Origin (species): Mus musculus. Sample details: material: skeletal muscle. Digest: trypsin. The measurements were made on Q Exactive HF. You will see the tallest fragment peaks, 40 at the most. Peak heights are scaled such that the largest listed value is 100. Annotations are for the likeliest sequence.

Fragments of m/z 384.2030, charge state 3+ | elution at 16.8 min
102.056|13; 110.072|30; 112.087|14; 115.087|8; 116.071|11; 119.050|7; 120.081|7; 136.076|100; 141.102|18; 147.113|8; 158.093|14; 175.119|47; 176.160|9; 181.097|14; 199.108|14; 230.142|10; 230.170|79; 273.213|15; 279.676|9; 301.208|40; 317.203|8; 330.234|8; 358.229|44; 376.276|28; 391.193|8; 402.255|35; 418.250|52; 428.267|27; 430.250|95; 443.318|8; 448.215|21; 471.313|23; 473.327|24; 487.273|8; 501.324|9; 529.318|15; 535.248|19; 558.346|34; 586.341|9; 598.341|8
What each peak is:
* 175.119 = y(1) +R
* 391.193 = y(3) +SE
* 448.215 = y(4) +G
* 535.248 = y(5) +S
* 301.208 = b(1) +(+229.16)-A
* 430.250 = b(2) +E
* 529.318 = b(3) +V
* 158.093 = y(1)-NH3
* 598.341 = b(4)-H2O
* 273.213 = a(1)
* 402.255 = a(2)
* 501.324 = a(3)
* 102.056 = imm E
* 112.087 = imm R-NH3
* 230.170 = tag ion
Top candidate: (+229.16)-AEVSSGSER, 0.99
Elemental formula: C43[13C]4H80N13[15N]O19 | Error: +3.7 ppm | Matched intensity: 45% | Bond coverage: 7 of 8 | Order not fixed by the main ion series: S7-E8